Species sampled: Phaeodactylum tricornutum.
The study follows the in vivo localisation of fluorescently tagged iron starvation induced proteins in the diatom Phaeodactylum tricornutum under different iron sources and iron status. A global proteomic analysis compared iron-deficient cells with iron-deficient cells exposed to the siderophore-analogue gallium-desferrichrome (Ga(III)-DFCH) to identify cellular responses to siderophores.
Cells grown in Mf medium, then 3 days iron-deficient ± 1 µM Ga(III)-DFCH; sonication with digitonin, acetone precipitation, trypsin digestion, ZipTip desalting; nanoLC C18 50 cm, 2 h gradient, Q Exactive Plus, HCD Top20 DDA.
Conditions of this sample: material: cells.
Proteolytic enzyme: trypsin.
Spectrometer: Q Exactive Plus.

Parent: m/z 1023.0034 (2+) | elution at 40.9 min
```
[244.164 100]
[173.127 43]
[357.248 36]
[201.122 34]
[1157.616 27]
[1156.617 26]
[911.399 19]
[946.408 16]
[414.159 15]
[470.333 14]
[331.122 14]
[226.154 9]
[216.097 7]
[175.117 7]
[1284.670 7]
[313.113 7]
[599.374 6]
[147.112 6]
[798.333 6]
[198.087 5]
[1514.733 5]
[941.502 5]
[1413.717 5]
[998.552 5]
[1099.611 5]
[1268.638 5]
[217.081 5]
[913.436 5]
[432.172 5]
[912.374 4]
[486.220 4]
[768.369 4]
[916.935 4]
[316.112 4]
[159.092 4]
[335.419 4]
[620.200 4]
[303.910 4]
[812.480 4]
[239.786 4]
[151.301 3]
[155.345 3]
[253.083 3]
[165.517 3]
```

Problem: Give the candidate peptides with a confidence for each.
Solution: TVTDNTEQGTGENVEILPK, probability 99%

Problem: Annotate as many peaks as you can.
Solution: y(2) = 244.164, a(2) = 173.127, y(3) = 357.248, b(2) = 201.122, y(11) M+1 = 1157.616, y(11) = 1156.617, b(9) = 946.408, y(4) = 470.333, TDN internal = 331.122, y(2)-18 = 226.154, NT internal = 216.097, y(12) = 1284.670, TDN-18 internal = 313.113, y(5) = 599.374, y(1) = 147.112, NT-18 internal = 198.087, y(13) = 1413.717, y(9) = 998.552, y(10) = 1099.611, TD internal = 217.081, TDNT internal = 432.172, y(7) = 812.480

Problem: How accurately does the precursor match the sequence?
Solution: Calculation gives m/z 1023.0053, hence an error of -1.9 ppm.

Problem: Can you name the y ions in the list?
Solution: y1, y2, y3, y4, y5, y7, y9, y10, y11, y12 and y13.

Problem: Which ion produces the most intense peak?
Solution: m/z 244.164 corresponds to y(2), i.e. the last 2 residues (PK), charge 1+.